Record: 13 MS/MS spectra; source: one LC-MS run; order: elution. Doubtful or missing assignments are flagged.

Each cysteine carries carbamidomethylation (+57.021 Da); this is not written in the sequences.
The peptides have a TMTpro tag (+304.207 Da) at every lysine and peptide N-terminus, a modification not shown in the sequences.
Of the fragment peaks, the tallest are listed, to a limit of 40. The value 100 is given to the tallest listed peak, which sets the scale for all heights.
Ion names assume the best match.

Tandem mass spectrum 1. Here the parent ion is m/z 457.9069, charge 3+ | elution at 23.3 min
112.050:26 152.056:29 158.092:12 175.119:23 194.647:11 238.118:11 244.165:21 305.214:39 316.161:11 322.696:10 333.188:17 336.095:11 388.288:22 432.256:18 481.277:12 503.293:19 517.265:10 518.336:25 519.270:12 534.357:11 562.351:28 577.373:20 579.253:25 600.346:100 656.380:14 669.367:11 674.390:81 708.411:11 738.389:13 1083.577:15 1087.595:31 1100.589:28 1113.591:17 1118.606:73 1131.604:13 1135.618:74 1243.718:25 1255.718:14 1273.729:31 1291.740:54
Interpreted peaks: 175.119 is y1 +R; 333.188 is y3 +TG; 432.256 is y4 +V; 503.293 is y5 +A; 600.346 is y6 +P; 518.336 is b2 +GR; 158.092 is y1-NH3; 316.161 is y3-NH3; 669.367 is y7-H3PO4; 674.390 is b4-H3PO4; 577.373 is a3; 336.095 is int S(ph)PA; 305.214 is tag ion
Proposed peptide: GRSS(ph)PAVTGR [90%]; or GRS(ph)SPAVTGR [10%]
Positional isomers that this scan does not fully resolve.
PTMs: phosphorylation on S4
Theoretical neutral mass: 1370.6992 Da
Intensity explained: 38%
Backbone bonds with an ion: 6 of 9
Residues whose order the peaks leave open: G1-R2, S3-S4, T8-G9

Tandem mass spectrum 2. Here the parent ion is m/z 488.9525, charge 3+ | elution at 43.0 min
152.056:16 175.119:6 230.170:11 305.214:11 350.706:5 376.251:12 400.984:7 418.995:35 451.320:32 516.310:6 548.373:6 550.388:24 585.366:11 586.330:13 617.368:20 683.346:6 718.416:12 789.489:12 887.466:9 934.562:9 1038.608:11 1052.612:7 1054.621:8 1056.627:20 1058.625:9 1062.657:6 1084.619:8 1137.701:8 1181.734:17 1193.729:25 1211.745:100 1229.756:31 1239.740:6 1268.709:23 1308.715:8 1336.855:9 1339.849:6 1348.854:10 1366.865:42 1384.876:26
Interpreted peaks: 451.320 is y1 +K; 550.388 is y2 +V; 617.368 is b3-H3PO4; 718.416 is b4-H3PO4; 305.214 is tag ion
Proposed peptide: RSS(ph)TVVK [35%]; or RSST(ph)VVK [30%]; or RS(ph)STVVK [25%]
Positional isomers that this scan does not fully resolve.

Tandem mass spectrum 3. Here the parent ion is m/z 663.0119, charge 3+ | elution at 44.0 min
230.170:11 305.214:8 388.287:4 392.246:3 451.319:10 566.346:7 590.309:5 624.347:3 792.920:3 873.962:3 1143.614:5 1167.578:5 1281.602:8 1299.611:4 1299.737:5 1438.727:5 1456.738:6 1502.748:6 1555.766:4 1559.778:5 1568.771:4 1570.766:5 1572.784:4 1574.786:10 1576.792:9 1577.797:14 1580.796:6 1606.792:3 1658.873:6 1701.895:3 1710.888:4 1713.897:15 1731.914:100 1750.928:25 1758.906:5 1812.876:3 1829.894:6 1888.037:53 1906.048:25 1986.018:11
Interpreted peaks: 451.319 is y1 +K; 566.346 is y2 +D; 1299.737 is y6; 392.246 is b1 +S; 1577.797 is y8-H2O; 590.309 is b3-H3PO4; 1438.727 is b8-H3PO4; 305.214 is tag ion
Proposed peptide: SES(ph)GKEDDK [85%]
PTMs: phosphorylation on S3
Theoretical neutral mass: 1986.0129 Da
Intensity explained: 13%
Backbone bonds with an ion: 4 of 8
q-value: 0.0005
Residues whose order the peaks leave open: E2-S3, G4-D7

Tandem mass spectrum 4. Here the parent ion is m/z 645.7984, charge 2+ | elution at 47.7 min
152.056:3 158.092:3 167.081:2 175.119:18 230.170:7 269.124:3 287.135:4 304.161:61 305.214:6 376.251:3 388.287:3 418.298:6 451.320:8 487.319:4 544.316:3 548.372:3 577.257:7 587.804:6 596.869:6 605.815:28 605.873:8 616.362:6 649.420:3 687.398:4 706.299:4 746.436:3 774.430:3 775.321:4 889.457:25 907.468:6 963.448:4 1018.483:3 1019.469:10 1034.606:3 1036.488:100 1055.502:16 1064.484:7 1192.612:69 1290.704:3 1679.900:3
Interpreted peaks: 175.119 is y1 +R; 304.161 is y2 +E; 577.257 is y5 +ASD; 706.299 is y6 +E; 418.298 is b1 +L; 158.092 is y1-NH3; 287.135 is y2-NH3; 775.321 is y7-H3PO4; 487.319 is b2-H3PO4; 616.362 is b3-H3PO4; 687.398 is b4-H3PO4; 774.430 is b5-H3PO4; 889.457 is b6-H3PO4; 305.214 is tag ion
Proposed peptide: LS(ph)EASDER [99%]
PTMs: phosphorylation on S2
Theoretical neutral mass: 1289.5825 Da
Intensity explained: 33%
Backbone bonds with an ion: 5 of 7
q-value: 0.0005
Residues whose order the peaks leave open: A4-D6

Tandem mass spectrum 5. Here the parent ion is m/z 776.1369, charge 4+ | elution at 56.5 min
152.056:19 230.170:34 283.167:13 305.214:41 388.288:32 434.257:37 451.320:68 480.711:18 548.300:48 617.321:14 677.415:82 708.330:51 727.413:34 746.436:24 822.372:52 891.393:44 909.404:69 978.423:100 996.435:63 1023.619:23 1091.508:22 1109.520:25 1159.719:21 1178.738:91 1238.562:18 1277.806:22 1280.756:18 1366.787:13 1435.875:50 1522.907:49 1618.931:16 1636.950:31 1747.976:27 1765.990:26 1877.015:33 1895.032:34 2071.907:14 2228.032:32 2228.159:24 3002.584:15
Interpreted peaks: 451.320 is y1 +K; 677.415 is y3 +PE; 434.257 is b1 +E; 548.300 is b2 +N; 708.330 is b3 +C; 822.372 is b4 +N; 909.404 is b5 +S; 996.435 is b6 +S; 1109.520 is b7 +I; 1238.562 is b8 +E; 746.436 is y4-H3PO4; 1178.738 is y5-H3PO4; 1277.806 is y6-H3PO4; 1435.875 is y8-H3PO4; 1522.907 is y9-H3PO4; 1636.950 is y10-H3PO4; 1765.990 is y11-H3PO4; 1895.032 is y12-H3PO4; 891.393 is b5-H2O; 978.423 is b6-H2O; 1091.508 is b7-H2O; 305.214 is tag ion
Proposed peptide: ENCNSSIEENSGTVKS(ph)PEK [99%]
PTMs: phosphorylation on S16
Theoretical neutral mass: 3100.5206 Da
Intensity explained: 73%
Backbone bonds with an ion: 10 of 18
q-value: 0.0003
Residues whose order the peaks leave open: E9-S16, P17-E18

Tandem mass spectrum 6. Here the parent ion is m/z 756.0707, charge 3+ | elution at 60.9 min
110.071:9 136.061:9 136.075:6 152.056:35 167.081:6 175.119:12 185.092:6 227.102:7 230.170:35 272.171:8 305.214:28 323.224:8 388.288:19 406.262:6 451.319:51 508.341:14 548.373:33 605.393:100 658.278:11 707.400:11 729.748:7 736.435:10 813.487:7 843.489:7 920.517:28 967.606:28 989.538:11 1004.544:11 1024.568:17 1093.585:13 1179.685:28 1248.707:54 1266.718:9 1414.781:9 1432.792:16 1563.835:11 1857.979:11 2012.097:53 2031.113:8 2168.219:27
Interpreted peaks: 451.319 is y1 +K; 508.341 is y2 +G; 605.393 is y3 +P; 736.435 is y4 +M; 920.517 is y6 +PS; 406.262 is b1 +T; 967.606 is b3 +KE; 1179.685 is b5 +PD; 989.538 is y7-H3PO4; 1248.707 is b6-H3PO4; 1432.792 is b8-H3PO4; 1563.835 is b9-H3PO4; 167.081 is int PS-H2O; 185.092 is int PS; 227.102 is int EP; 305.214 is tag ion
Proposed peptide: TKEPDS(ph)PSMPGK [90%]; or TKEPDSPS(ph)MPGK [10%]
Positional isomers that this scan does not fully resolve.
PTMs: phosphorylation on S6
Theoretical neutral mass: 2265.1898 Da
Intensity explained: 52%
Backbone bonds with an ion: 8 of 11
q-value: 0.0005
Residues whose order the peaks leave open: K2-E3, P4-D5, P7-S8

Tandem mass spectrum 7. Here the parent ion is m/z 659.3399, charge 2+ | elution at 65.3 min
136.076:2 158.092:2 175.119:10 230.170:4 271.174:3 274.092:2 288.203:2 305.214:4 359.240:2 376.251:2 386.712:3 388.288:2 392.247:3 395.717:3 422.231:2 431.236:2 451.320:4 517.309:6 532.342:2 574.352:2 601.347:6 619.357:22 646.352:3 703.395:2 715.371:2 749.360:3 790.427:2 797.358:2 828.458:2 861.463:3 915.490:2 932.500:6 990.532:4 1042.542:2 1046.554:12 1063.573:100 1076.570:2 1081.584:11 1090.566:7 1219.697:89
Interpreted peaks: 175.119 is y1 +R; 288.203 is y2 +L; 359.240 is y3 +A; 517.309 is y5 +SA; 646.352 is y6 +E; 392.247 is b1 +S; 158.092 is y1-NH3; 271.174 is y2-NH3; 715.371 is y7-H3PO4; 828.458 is y8-H3PO4; 574.352 is b3-H3PO4; 703.395 is b4-H3PO4; 790.427 is b5-H3PO4; 861.463 is b6-H3PO4; 932.500 is b7-H3PO4; 305.214 is tag ion
Proposed peptide: SLS(ph)ESAALR [90%]
PTMs: phosphorylation on S3
Theoretical neutral mass: 1316.6662 Da
Intensity explained: 16%
Backbone bonds with an ion: 6 of 8
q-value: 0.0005
Residues whose order the peaks leave open: L2-S3, S5-A6

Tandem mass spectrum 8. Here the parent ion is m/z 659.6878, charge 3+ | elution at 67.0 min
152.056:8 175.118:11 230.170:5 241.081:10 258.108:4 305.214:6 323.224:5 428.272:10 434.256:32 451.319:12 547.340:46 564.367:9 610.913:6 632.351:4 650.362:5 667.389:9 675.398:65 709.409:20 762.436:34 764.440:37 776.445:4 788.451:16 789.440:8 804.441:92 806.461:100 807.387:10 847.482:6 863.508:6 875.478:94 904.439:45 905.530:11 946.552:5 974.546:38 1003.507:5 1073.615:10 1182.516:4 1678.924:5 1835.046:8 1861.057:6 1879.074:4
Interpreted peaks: 175.118 is y1 +R; 428.272 is y3 +PR; 807.387 is y6 +PTT(ph); 904.439 is y7 +P; 1003.507 is y8 +V; 434.256 is b1 +E; 547.340 is b2 +L; 675.398 is b3 +Q; 804.441 is b4 +E; 875.478 is b5 +A; 974.546 is b6 +V; 1073.615 is b7 +V; 709.409 is y6-H3PO4; 806.461 is y7-H3PO4; 905.530 is y8-H3PO4; 776.445 is a4; 847.482 is a5; 946.552 is a6; 258.108 is int QE; 305.214 is tag ion
Proposed peptide: ELQEAVVPPTT(ph)PRR [70%]; or ELQEAVVPPT(ph)TPRR [30%]
Positional isomers that this scan does not fully resolve.

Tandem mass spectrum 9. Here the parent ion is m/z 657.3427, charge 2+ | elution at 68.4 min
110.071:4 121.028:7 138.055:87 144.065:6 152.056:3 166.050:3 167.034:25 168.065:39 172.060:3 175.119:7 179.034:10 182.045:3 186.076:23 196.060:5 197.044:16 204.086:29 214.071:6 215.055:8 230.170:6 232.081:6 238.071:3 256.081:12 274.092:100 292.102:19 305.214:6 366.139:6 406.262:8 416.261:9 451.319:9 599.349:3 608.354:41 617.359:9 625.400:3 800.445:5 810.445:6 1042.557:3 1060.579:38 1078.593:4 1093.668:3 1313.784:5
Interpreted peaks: 175.119 is y1 +R; 416.261 is y3 +LQ; 406.262 is b1 +T; 810.445 is y7-H3PO4; 800.445 is b5-H3PO4; 608.354 is prec-H3PO4++; 305.214 is tag ion
Proposed peptide: TPS(ph)IDLQR [90%]
PTMs: phosphorylation on S3
Theoretical neutral mass: 1312.6713 Da
Intensity explained: 14%
Backbone bonds with an ion: 3 of 7
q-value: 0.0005
Residues whose order the peaks leave open: P2-D5, L6-Q7

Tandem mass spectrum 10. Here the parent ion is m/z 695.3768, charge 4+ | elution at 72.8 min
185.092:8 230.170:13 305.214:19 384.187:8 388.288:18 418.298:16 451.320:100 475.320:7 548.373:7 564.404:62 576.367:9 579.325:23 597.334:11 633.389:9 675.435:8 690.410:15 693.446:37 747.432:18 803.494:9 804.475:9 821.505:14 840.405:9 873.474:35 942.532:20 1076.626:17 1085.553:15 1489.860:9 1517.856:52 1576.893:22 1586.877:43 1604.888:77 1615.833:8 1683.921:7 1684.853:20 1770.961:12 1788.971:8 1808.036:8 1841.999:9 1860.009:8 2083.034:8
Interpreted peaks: 451.320 is y1 +K; 564.404 is y2 +L; 693.446 is y3 +E; 821.505 is y4 +Q; 1076.626 is y7 +PSA; 1808.036 is y11; 418.298 is b1 +L; 475.320 is b2 +G; 576.367 is b3 +T; 633.389 is b4 +G; 690.410 is b5 +G; 747.432 is b6 +G; 1615.833 is b11; 675.435 is y3-H2O; 803.494 is y4-H2O; 804.475 is y4-NH3; 873.474 is b8-H3PO4; 1085.553 is b10-H3PO4; 1517.856 is b11-H3PO4; 1604.888 is b12-H3PO4; 1684.853 is b12-H2O; 1788.971 is b14-H3PO4; 1860.009 is b15-H3PO4; 548.373 is a3; 185.092 is int SP; 384.187 is int PSAQ; 305.214 is tag ion
Proposed peptide: LGTGGGGS(ph)PDKSPSAQELK [98%]
PTMs: phosphorylation on S8
Theoretical neutral mass: 2777.4782 Da
Intensity explained: 75%
Backbone bonds with an ion: 13 of 18
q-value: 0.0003
Residues whose order the peaks leave open: G7-S8, P9-K11, P13-A15

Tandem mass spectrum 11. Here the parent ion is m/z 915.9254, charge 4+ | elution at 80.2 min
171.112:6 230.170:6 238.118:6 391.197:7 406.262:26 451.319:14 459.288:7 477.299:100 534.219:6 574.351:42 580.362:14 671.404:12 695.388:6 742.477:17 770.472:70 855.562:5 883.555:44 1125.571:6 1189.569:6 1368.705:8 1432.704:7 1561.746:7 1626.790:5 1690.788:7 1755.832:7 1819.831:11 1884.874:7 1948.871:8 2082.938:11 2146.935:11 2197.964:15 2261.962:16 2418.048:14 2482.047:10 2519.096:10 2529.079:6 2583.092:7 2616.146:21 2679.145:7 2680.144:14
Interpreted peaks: 451.319 is y1 +K; 580.362 is y2 +E; 695.388 is y3 +D; 1189.569 is y7; 1432.704 is y9 +SR; 1561.746 is y10 +E; 1690.788 is y11 +E; 1819.831 is y12 +E; 1948.871 is y13 +E; 406.262 is b1 +T; 477.299 is b2 +A; 574.351 is b3 +P; 671.404 is b4 +P; 770.472 is b5 +V; 883.555 is b6 +L; 1125.571 is y7-CH4SO; 1368.705 is y9-CH4SO; 1626.790 is y11-CH4SO; 1755.832 is y12-CH4SO; 1884.874 is y13-CH4SO; 2146.935 is y15-H3PO4; 2261.962 is y16-H3PO4; 2482.047 is y18-H3PO4; 2583.092 is y19-H3PO4; 2680.144 is y20-H3PO4; 459.288 is b2-H2O; 742.477 is a5; 855.562 is a6; 534.219 is int PTGYD
Proposed peptide: TAPPVLPTGYDS(ph)EEEEESRPM(ox)SYDEK [90%]; or TAPPVLPT(ph)GYDSEEEEESRPM(ox)SYDEK [10%]
Positional isomers that this scan does not fully resolve.
PTMs: phosphorylation on S12 and oxidation on M21
Theoretical neutral mass: 3659.6723 Da
Intensity explained: 82%
Backbone bonds with an ion: 15 of 25
Residues whose order the peaks leave open: P7-E13, S18-R19, P20-Y23

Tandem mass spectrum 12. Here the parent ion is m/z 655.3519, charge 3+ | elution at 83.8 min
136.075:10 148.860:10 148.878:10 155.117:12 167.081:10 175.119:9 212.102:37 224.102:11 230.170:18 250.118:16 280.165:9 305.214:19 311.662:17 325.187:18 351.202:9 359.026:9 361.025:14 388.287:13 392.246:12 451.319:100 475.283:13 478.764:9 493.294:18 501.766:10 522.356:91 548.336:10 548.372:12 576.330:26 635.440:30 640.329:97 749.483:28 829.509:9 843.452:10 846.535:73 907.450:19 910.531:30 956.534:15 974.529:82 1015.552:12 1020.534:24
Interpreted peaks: 451.319 is y1 +K; 522.356 is y2 +A; 635.440 is y3 +L; 749.483 is y4 +N; 846.535 is y5 +P; 392.246 is b1 +S; 493.294 is b2 +T; 640.329 is b3 +M(ox); 829.509 is y5-NH3; 475.283 is b2-H2O; 576.330 is b3-CH4SO; 907.450 is b6-H3PO4; 1020.534 is b7-H3PO4; 212.102 is int PN; 325.187 is int LPN; 305.214 is tag ion
Proposed peptide: STM(ox)PTS(ph)LPNLAK [60%]; or STM(ox)PT(ph)SLPNLAK [40%]
Positional isomers that this scan does not fully resolve.

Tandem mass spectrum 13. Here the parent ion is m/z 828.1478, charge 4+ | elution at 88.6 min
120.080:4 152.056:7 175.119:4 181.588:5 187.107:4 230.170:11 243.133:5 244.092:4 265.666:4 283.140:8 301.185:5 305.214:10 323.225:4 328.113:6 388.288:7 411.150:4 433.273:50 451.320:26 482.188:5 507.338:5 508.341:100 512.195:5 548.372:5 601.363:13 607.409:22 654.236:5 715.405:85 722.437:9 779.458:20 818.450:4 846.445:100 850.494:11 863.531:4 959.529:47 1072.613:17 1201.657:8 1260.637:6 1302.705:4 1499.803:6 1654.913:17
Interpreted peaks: 451.320 is y1 +K; 508.341 is y2 +G; 607.409 is y3 +V; 722.437 is y4 +D; 779.458 is y5 +G; 850.494 is y6 +A; 433.273 is b1 +Q; 601.363 is b3 +PA; 715.405 is b4 +N; 846.445 is b5 +M; 959.529 is b6 +I; 1072.613 is b7 +L; 1201.657 is b8 +E; 1302.705 is b9 +T; 818.450 is a5; 243.133 is int LE; 244.092 is int AGD; 283.140 is int PAN; 305.214 is tag ion
Proposed peptide: QPANMILETGQESETTS(ph)EEAGDVGK [30%]; or QPANMILETGQES(ph)ETTSEEAGDVGK [30%]; or QPANMILETGQESETT(ph)SEEAGDVGK [15%]; or QPANMILETGQESET(ph)TSEEAGDVGK [15%]
Positional isomers that this scan does not fully resolve.

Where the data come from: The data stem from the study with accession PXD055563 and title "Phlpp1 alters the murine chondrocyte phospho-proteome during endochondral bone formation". Derived from Mus musculus. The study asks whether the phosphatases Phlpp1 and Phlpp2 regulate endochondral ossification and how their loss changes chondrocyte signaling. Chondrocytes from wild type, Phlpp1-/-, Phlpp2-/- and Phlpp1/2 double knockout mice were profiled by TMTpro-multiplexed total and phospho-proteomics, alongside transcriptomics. The sample: material: chondrocytes; extract: phosphopeptide enriched (Fe-NTA); fraction: 02. Proteolysis: trypsin. Note that the instrument was Orbitrap Fusion Lumos.